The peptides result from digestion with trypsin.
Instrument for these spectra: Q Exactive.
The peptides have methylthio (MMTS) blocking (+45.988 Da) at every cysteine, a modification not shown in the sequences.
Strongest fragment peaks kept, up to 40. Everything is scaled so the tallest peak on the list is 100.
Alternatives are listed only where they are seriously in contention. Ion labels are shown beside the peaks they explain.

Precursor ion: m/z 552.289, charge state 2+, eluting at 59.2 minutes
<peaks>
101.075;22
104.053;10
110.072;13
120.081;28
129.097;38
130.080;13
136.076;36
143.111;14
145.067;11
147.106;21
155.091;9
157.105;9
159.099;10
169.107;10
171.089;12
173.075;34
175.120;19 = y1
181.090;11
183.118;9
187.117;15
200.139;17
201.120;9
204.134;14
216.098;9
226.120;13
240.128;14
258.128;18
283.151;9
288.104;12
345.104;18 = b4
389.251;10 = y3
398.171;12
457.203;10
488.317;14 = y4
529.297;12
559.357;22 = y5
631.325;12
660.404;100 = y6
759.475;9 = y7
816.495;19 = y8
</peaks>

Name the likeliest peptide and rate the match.
DGDGVTAVTLR
Probability correct: 99%

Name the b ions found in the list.
b4.

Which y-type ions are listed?
y1, y3, y4, y5, y6, y7 and y8.